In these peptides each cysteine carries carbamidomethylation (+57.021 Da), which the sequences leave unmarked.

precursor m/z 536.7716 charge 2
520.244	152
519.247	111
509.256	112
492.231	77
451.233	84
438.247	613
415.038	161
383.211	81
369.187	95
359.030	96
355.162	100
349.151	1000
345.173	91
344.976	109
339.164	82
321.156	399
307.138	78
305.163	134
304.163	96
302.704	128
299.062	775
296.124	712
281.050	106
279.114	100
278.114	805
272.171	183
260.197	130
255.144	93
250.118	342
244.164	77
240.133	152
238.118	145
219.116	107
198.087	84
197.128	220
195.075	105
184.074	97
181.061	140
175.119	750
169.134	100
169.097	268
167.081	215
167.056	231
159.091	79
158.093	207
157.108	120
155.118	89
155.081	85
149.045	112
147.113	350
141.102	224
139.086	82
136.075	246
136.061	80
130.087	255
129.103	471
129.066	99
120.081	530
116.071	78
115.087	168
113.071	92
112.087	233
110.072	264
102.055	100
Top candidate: (pyro)-QIGGEDMVIK
Conf.: good
Modified residues: cyclisation to pyroglutamate on the N-terminus
Calculated mass: 1071.5270 Da
Intensity explained: 15%
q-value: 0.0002
Taxon: Neurospora crassa
Precursor neutral mass: 1071.529 Da
Order taken from the database: Q1-G4, E5-V8
Ions assigned: 102.055 Imm-E, 129.103 y1-H2O, 130.087 y1-NH3, 147.113 y1, 197.128 a2, 260.197 y2, 321.156 b4-H2O, 339.164 b4

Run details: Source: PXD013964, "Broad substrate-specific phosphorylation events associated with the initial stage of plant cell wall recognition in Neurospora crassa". Species sampled: Neurospora crassa. Conditions of this sample: strain: FGSC 2489; genotype: wild type; medium: Vogel's salts, pre-grown on 2% sucrose; treatment: glucomannodextrins; dose: 2 mM; time: 2 minute; extract: IMAC phosphopeptide enrichment. The peptides result from digestion with trypsin. Spectrometer: Q Exactive.